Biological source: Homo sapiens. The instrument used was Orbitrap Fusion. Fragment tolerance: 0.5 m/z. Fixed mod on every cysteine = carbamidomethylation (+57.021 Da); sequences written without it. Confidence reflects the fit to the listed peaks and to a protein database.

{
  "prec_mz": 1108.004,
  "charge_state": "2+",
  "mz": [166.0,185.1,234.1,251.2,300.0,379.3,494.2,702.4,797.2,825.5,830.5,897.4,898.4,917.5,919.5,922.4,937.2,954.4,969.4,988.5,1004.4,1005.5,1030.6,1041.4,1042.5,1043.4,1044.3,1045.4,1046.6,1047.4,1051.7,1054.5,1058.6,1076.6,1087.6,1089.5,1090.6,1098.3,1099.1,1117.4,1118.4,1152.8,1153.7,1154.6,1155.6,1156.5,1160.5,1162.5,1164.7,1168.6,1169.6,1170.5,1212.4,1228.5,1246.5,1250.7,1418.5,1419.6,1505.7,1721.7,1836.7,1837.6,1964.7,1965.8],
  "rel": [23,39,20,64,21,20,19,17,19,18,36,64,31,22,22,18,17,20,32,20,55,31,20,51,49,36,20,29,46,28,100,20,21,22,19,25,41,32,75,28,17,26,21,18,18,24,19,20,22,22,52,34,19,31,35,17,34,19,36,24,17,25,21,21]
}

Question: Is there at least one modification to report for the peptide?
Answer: Yes - a heavy SILAC label on R20.

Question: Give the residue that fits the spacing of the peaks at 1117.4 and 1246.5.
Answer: Observed 129.1, residue mass 129.0, matched to glutamate (E).

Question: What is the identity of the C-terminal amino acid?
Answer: Arginine, R.

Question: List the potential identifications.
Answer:
- IHQDSESGDELSSSSTEQIR(+10) (99%)

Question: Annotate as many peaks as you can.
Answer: 185.1 (y(1)) | 251.2 (b(2)) | 379.3 (b(3)) | 494.2 (b(4)) | 797.2 (b(7)) | 830.5 (y(7)) | 917.5 (y(8)) | 969.4 (b(9)) | 1004.4 (y(9)) | 1005.5 (y(9) 13C) | 1051.7 (y(19)^2) | 1098.3 (b(10)) | 1099.1 (parent-18^2) | 1117.4 (y(10)) | 1118.4 (y(10) 13C) | 1246.5 (y(11)) | 1418.5 (y(13)) | 1419.6 (y(13) 13C) | 1505.7 (y(14)) | 1721.7 (y(16)) | 1836.7 (y(17)) | 1964.7 (y(18)) | 1965.8 (y(18) 13C)

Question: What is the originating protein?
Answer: Rho GTPase-activating protein 12 (ARHGAP12, Q8IWW6), residues 209 to 228.